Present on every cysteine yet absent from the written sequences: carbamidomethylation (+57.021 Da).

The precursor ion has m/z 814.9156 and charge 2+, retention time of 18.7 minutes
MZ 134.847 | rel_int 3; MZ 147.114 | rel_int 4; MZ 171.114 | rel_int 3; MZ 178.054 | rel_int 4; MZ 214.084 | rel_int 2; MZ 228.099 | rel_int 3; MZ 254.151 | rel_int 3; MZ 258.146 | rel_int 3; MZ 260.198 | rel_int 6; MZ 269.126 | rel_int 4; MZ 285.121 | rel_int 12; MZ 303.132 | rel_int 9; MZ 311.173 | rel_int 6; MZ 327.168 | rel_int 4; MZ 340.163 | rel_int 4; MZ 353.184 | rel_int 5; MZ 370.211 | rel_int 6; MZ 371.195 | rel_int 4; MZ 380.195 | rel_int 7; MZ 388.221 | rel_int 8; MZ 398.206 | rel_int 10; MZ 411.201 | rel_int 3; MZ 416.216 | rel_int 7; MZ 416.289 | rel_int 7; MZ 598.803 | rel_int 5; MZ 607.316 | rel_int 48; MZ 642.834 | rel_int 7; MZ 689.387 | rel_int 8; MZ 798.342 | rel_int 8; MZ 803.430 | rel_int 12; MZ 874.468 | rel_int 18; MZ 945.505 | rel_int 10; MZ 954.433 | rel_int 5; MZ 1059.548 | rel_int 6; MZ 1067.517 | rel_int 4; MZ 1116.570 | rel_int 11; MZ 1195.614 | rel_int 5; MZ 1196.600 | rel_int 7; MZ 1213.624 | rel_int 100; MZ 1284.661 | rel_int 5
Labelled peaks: y1 +K (147.114) | y2 +L (260.198) | y4 +GV (416.289) | y7 +GTD (689.387) | y8 +N (803.430) | y9 +A (874.468) | y10 +A (945.505) | y11 +N (1059.548) | y12 +G (1116.570) | y13 +P (1213.624) | y13++ (607.316) | y14 +A (1284.661) | y14++ (642.834) | b2 +LG (171.114) | b3 +S (258.146) | b5 +SA (416.216) | y13-H2O (1195.614) | y13-NH3 (1196.600) | y13-NH3++ (598.803) | b4-H2O (327.168) | b5-H2O (398.206) | a5 (388.221) | PGN internal (269.126) | GSSA internal (303.132) | APGN internal (340.163) | PGNAA internal (411.201)
Leading candidate: LGSSAPGNAANGTDGVLK
How sure: 99%
PTMs: none
Intensity explained: 81%
Cleavages seen: 13 of 17
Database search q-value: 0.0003
Species: Kuenenia stuttgartiensis
Observed mass: 1627.817 Da
Order not shown by the fragments: L1-G2, G12-D14, G15-V16

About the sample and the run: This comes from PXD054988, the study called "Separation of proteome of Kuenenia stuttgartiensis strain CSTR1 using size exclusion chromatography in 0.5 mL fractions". Taxonomy: Candidatus Kuenenia stuttgartensis. Conditions of this sample: run type: fraction series; strain: CSTR1; material: cell extract; extract: size exclusion fraction F4 (0.5 mL); fraction: F4. Proteins were cut into peptides with trypsin. The instrument was Orbitrap Fusion, and the fragmentation method was HCD.